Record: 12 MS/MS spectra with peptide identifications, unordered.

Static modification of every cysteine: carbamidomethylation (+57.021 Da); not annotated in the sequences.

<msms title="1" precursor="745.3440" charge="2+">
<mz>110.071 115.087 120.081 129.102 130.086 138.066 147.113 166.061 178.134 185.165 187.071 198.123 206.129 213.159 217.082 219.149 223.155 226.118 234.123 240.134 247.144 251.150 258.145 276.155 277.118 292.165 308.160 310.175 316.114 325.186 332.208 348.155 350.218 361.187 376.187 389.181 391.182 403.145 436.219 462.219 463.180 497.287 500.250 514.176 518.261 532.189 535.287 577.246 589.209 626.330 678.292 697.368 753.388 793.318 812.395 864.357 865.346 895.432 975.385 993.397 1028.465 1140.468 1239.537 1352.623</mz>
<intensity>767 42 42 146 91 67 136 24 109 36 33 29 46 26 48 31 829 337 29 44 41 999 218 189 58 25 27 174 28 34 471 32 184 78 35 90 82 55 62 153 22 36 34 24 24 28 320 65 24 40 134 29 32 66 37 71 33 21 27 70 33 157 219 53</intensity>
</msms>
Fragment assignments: immonium H 110.071; immonium F 120.081; y1-H2O 129.102; y1-NH3 130.086; y1 147.113; int. LV-CO 185.165; int. AD 187.071; int. LV 213.159; int. DT 217.082; int. VF-CO 219.149; a2 223.155; int. VF 247.144; b2 251.150; y2-H2O 258.145; y2 276.155; int. FE 277.118; int. EAD 316.114; b3-H2O 332.208; int. FEA 348.155; b3 350.218; int. VFE 376.187; y3 391.182; int. ADTD 403.145; y4 462.219; int. FEAD 463.180; b4 497.287; y5 577.246; b5 626.330; y6 678.292; b6 697.368; y7 793.318; b7 812.395; y8 864.357; b8-H2O 895.432; y9-H2O 975.385; y9 993.397; b9 1028.465; y10 1140.468; y11 1239.537; y12 1352.623
Proposed sequence: HLVFEADTDADEK
Assignment confidence: secure, 99%
Order taken from the database: none

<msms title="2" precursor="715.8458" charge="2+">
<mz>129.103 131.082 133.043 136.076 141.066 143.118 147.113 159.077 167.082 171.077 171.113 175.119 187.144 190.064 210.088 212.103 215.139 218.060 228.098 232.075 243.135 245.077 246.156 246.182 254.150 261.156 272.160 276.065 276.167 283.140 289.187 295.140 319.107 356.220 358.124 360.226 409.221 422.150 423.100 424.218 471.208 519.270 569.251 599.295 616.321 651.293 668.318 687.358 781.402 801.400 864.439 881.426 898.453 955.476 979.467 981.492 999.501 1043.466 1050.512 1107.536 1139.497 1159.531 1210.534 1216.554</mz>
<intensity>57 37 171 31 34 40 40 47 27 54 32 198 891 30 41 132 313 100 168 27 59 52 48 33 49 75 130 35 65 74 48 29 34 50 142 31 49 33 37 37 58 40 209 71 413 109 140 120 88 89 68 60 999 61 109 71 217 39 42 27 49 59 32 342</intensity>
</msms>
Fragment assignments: immonium C(cam) 133.043; int. LG-CO 143.118; int. LG 171.113; y1 175.119; a2 187.144; int. GC-CO 190.064; int. PN 212.103; b2 215.139; int. GC 218.060; b3-H2O 254.150; b3 272.160; y2 276.167; int. PNA 283.140; int. GCT 319.107; y4 519.270; y5-NH3 599.295; y5 616.321; y6 687.358; y7 801.400; y8-NH3 881.426; y8 898.453; y9-H2O 981.492; y9 999.501; y10 1159.531; y11 1216.554
Proposed sequence: TLGCTPNAPGWTR
Assignment confidence: secure, 99%
Order taken from the database: T1-L2, G10-W11

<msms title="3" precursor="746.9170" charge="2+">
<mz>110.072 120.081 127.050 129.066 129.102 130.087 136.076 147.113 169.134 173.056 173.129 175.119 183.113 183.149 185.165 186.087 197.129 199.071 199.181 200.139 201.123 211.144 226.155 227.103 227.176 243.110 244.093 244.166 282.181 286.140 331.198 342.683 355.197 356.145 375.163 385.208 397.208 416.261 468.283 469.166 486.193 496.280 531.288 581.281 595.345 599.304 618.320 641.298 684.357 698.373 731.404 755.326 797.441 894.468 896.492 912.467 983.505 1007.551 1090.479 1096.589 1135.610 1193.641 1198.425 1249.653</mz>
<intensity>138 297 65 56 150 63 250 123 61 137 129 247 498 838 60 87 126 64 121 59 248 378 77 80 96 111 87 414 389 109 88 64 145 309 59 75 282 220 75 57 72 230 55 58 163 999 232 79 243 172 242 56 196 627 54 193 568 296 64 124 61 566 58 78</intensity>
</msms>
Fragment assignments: y1-H2O 129.102; y1-NH3 130.087; y1 147.113; int. VP-CO 169.134; a2 173.129; b2-H2O 183.113; int. PI-CO 183.149; int. VP 197.129; b2 201.123; int. PI 211.144; y2-H2O 226.155; int. PE 227.103; y2 244.166; b3-H2O 282.181; int. ADV 286.140; y3-H2O 355.197; int. PEE 356.145; int. ADVV 385.208; int. PIAD 397.208; int. PIADV 496.280; int. PIADVV 595.345; y5 599.304; y6 698.373; y7 797.441; y8 912.467; y9 983.505; y10 1096.589; y11 1193.641
Proposed sequence: VTVPIADVVPEEPK
Assignment confidence: secure, 99%
Order taken from the database: V1-T2, P10-E12

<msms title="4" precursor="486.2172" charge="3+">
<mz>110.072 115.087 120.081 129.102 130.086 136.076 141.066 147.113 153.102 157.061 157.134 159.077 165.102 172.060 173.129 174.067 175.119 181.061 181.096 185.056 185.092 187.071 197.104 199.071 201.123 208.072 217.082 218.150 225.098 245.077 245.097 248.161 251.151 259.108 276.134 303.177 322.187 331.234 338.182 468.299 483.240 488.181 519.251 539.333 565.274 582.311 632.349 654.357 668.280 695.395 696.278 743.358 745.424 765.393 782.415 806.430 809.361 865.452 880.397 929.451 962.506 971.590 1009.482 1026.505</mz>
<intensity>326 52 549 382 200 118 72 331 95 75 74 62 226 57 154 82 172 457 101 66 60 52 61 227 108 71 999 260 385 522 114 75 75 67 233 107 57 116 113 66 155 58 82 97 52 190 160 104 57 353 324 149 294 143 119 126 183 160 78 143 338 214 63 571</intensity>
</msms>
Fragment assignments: immonium H 110.072; y1-H2O 129.102; y1-NH3 130.086; y1 147.113; y2-NH3 201.123; a2 217.082; y2 218.150; b2 245.077; int. AHL 322.187; y3 331.234; int. DPM[Oxidation]Q 488.181; y5 539.333; y6 654.357; int. PM[Oxidation]QDAH 696.278; y7-NH3 765.393; y7 782.415; y8-CH4SO 865.452; y8 929.451; y9-CH4SO 962.506; y9-NH3 1009.482; y9 1026.505
Proposed sequence: DEADPM[Oxidation]QDAHLAK
Assignment confidence: secure, 99%
Order taken from the database: D1-E2, A3-D4, A9-H10

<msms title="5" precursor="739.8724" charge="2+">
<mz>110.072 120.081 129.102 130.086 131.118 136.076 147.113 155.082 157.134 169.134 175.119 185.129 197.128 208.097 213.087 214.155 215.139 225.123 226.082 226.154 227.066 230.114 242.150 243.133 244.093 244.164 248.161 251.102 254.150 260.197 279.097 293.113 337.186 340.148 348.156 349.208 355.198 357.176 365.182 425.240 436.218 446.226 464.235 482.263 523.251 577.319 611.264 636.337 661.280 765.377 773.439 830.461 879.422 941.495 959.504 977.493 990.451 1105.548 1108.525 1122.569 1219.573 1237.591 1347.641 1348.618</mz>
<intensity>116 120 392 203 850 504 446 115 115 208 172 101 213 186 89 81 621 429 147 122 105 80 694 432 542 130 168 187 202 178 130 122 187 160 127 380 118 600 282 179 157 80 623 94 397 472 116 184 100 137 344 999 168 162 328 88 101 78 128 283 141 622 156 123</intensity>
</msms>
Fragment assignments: y1-H2O 129.102; y1-NH3 130.086; immonium Y 136.076; y1 147.113; int. GP 155.082; int. PV-CO 169.134; int. PV 197.128; a2 214.155; b2-NH3 225.123; b2 242.150; int. QD 244.093; y2 248.161; int. DY-CO 251.102; int. GPV 254.150; int. DY 279.097; int. YE 293.113; b3-NH3 340.148; y3 349.208; b3 357.176; int. PVID 425.240; y4-H2O 446.226; y4 464.235; y5 577.319; y7 773.439; y8 830.461; y9-H2O 941.495; y9 959.504; y10-NH3 1105.548; y10 1122.569; y11-H2O 1219.573; y11 1237.591; y12-H2O 1347.641; y12-NH3 1348.618
Proposed sequence: IQDYEGPVIDTTK
Assignment confidence: secure, 99%
Protein match: SFRICE_014571 (SFRICE_014571, A0A2H1V7T9)
Order taken from the database: I1-Q2, P7-V8

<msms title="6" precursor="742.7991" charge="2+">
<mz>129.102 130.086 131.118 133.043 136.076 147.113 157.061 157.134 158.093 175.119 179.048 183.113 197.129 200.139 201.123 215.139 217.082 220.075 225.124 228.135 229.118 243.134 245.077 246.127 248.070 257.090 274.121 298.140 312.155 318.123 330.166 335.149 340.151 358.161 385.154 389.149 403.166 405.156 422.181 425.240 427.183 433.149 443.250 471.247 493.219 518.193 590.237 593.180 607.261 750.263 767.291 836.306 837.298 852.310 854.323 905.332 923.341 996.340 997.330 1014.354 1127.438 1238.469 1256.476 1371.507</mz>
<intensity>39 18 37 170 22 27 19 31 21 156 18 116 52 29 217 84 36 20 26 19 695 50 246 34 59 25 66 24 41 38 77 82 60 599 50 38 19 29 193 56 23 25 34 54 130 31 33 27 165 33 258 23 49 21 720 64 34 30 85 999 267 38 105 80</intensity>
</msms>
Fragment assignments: immonium C(cam) 133.043; y1-NH3 158.093; y1 175.119; a2 201.123; int. EL-CO 215.139; int. DE-CO 217.082; int. CS-CO 220.075; int. EL-H2O 225.124; b2 229.118; int. EL 243.134; int. DE 245.077; int. LC-CO 246.127; int. CS 248.070; int. LC 274.121; y2-NH3 318.123; a3 330.166; y2 335.149; b3-H2O 340.151; b3 358.161; int. ELC-H2O 385.154; int. ELC 403.166; y3-NH3 405.156; y3 422.181; int. SCNA 433.149; a4 443.250; b4 471.247; y4 493.219; int. DELC 518.193; y5-NH3 590.237; y5 607.261; y6-NH3 750.263; y6 767.291; y7-H2O 836.306; y7-NH3 837.298; y7 854.323; y8-H2O 996.340; y8-NH3 997.330; y8 1014.354; y9 1127.438; y10-H2O 1238.469; y10 1256.476; y11 1371.507
Proposed sequence: LDELCSCNASCR
Assignment confidence: secure, 99%
Order taken from the database: none

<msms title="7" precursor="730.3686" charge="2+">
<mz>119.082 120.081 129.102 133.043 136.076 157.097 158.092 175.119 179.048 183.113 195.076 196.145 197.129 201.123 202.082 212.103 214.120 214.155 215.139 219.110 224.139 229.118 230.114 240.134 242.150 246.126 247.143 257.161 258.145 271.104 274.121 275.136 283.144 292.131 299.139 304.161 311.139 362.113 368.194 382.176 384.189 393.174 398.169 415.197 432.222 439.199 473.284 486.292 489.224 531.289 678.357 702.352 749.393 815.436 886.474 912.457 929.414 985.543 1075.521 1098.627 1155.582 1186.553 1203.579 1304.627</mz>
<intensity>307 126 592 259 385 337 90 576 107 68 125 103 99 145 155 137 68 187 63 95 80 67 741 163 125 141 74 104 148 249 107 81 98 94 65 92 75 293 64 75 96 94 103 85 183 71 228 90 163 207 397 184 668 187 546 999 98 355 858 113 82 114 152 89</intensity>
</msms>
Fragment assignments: immonium C(cam) 133.043; y1-NH3 158.092; y1 175.119; b2 202.082; b3 362.113; y4 473.284; y6 702.352; y7 815.436; y8 886.474; y9 985.543; y10 1098.627
Proposed sequence: SNCLVAINDALNR
Assignment confidence: secure, 99%
Order taken from the database: S1-N2, N8-D9, A10-N12

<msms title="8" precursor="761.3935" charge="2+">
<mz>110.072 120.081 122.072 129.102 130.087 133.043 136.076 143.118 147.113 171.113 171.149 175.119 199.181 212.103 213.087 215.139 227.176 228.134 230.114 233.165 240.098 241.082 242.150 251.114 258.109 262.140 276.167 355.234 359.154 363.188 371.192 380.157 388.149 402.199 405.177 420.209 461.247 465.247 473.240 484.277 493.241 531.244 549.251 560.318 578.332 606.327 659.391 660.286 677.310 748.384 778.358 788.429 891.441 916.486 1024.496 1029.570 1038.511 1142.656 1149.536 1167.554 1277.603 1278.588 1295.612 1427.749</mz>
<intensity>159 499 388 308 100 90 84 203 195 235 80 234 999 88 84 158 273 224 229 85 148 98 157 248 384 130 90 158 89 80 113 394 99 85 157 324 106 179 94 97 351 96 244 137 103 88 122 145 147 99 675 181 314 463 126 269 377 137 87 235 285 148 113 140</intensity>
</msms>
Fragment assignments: immonium F 120.081; y1-H2O 129.102; y1-NH3 130.087; y1 147.113; a2 199.181; int. TQ-H2O 212.103; int. IT 215.139; b2 227.176; int. TQ 230.114; int. QE-H2O 240.098; int. IQ 242.150; int. QE 258.109; y2 262.140; b3 355.234; int. TQE 359.154; y3 363.188; int. IQE 371.192; y4-H2O 402.199; int. QEF 405.177; y4 420.209; b4 484.277; y5-H2O 531.244; y5 549.251; y6-NH3 660.286; y6 677.310; y7 778.358; y8 891.441; y9 1038.511; y10-H2O 1149.536; y10 1167.554; y11-H2O 1277.603; y11-NH3 1278.588; y11 1295.612
Proposed sequence: LIQEFITQEGTDK
Assignment confidence: secure, 99%
Protein match: SFRICE_040924 (SFRICE_040924, A0A2H1X3I7)
Order taken from the database: none

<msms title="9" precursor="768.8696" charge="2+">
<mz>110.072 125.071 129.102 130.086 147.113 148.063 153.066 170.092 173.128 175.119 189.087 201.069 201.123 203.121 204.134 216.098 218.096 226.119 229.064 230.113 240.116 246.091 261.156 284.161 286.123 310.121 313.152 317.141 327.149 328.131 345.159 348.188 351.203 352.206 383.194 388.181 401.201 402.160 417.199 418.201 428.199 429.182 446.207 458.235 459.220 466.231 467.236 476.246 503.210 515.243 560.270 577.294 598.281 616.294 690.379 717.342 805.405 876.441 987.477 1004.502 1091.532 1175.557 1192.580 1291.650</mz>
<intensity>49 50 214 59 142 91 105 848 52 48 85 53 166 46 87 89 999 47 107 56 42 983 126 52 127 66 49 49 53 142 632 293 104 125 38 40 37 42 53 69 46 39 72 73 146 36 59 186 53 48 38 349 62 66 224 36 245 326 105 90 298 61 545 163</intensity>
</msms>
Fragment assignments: y1-H2O 129.102; y1-NH3 130.086; y1 147.113; int. VT-CO 173.128; int. TS 189.087; int. VT 201.123; int. SQ 216.098; a2 218.096; b2-NH3 229.064; int. TQ 230.113; b2 246.091; y2 261.156; b3-H2O 327.149; b3-NH3 328.131; b3 345.159; y3 348.188; int. TSQA 388.181; int. ADLT 401.201; int. SQAD 402.160; b4-H2O 428.199; b4-NH3 429.182; b4 446.207; y4-H2O 458.235; y4-NH3 459.220; y4 476.246; y5-NH3 560.270; y5 577.294; y6 690.379; y7 805.405; y8 876.441; y9-NH3 987.477; y9 1004.502; y10 1091.532; y11-NH3 1175.557; y11 1192.580; y12 1291.650
Proposed sequence: NMVTSQADLTQSNK
Assignment confidence: secure, 99%
Order taken from the database: N1-M2

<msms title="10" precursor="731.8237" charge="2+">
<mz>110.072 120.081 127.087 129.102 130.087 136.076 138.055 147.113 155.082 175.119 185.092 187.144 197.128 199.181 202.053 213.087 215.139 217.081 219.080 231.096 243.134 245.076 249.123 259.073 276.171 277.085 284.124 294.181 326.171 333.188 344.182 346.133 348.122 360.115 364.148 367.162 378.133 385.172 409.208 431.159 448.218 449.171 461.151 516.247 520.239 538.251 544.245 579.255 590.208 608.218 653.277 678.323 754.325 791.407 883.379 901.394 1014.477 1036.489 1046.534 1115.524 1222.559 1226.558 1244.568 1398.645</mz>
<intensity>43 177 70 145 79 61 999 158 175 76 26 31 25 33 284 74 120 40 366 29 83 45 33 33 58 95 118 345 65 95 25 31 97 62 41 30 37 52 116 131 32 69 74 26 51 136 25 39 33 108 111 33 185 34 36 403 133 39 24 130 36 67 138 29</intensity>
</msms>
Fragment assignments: immonium F 120.081; y1-H2O 129.102; y1-NH3 130.087; y1 147.113; b2-CH4SO 155.082; int. TI-CO 187.144; int. TI-H2O 197.128; int. ET-H2O 213.087; int. TI 215.139; int. TD 217.081; b2 219.080; int. ET 231.096; int. DE 245.076; int. FT 249.123; int. M[Oxidation]E-H2O 259.073; y2-H2O 276.171; int. M[Oxidation]E 277.085; b3-CH4SO 284.124; y2 294.181; int. ETI-H2O 326.171; int. ETI 344.182; b3 348.122; int. FTD 364.148; int. M[Oxidation]ET 378.133; b4-CH4SO 385.172; y3 409.208; b4-H2O 431.159; b4 449.171; int. TDED 461.151; y4-H2O 520.239; y4 538.251; b5-H2O 544.245; y5 653.277; y6 754.325; y7-H2O 883.379; y7 901.394; y8 1014.477; y9 1115.524; y10-H2O 1226.558; y10 1244.568
Proposed sequence: AM[Oxidation]ETIFTDEDFK
Assignment confidence: secure, 99%
Order taken from the database: A1-M2

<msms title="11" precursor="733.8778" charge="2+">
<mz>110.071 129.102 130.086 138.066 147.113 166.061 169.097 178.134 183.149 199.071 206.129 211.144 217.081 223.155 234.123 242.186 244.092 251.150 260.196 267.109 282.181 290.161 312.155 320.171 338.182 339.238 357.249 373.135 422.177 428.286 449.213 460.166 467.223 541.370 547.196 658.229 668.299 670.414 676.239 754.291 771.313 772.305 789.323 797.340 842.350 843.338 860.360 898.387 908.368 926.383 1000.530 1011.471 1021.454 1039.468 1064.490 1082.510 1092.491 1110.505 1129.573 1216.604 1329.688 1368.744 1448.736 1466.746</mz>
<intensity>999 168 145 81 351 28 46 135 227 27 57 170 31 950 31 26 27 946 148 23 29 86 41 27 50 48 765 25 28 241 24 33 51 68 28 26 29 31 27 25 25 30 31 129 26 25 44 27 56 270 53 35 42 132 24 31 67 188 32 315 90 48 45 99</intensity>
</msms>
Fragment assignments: immonium H 110.071; y1-H2O 129.102; y1-NH3 130.086; y1 147.113; int. AP 169.097; int. PL-CO 183.149; int. SE-H2O 199.071; int. PL 211.144; int. SE 217.081; a2 223.155; y2-H2O 242.186; int. NE 244.092; b2 251.150; y2 260.196; int. LAP 282.181; b3-H2O 320.171; b3 338.182; y3-H2O 339.238; y3 357.249; int. NEE 373.135; y4 428.286; b4-H2O 449.213; int. ESNE 460.166; b4 467.223; y5 541.370; b6 668.299; y6 670.414; b7 797.340; a8 898.387; b8-H2O 908.368; b8 926.383; y9 1000.530; a9 1011.471; b9-H2O 1021.454; b9 1039.468; a10 1082.510; b10-H2O 1092.491; b10 1110.505; y10 1129.573; y11 1216.604; y12 1329.688; parent 1466.746
Proposed sequence: HLSESNEELAPLK
Assignment confidence: secure, 99%
Protein match: UDP-glucose:glycoprotein glucosyltransferase (LOC118262403, A0A9R0CUB4)
Order taken from the database: S5-N6

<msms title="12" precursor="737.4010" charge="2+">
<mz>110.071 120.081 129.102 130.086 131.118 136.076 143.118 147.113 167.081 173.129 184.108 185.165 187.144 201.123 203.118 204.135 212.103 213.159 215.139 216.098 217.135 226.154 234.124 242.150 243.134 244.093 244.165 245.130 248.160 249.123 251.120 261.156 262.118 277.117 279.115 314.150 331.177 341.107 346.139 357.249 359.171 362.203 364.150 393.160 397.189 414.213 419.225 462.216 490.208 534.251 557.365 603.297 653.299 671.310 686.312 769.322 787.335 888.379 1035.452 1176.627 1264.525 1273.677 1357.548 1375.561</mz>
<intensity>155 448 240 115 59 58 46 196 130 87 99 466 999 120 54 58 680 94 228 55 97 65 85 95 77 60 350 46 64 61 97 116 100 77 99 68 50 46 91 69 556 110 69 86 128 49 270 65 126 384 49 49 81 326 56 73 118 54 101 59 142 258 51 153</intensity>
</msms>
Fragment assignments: immonium F 120.081; y1-H2O 129.102; y1-NH3 130.086; y1 147.113; a2 173.129; b2 201.123; y2 248.160; y3 362.203; y10 1176.627; y11 1273.677
Proposed sequence: LSPPFTQDLLNTK
Assignment confidence: probable, 90%
Order taken from the database: L1-S2, P4-L10

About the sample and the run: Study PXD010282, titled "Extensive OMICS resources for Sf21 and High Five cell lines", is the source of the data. Organisms in this study: Spodoptera frugiperda and Trichoplusia ni. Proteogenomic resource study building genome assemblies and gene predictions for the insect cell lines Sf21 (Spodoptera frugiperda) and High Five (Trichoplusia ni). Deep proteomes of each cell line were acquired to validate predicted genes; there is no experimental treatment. Digest: trypsin. Fragment peaks have been charge-reduced to 1+ wherever their charge could be determined.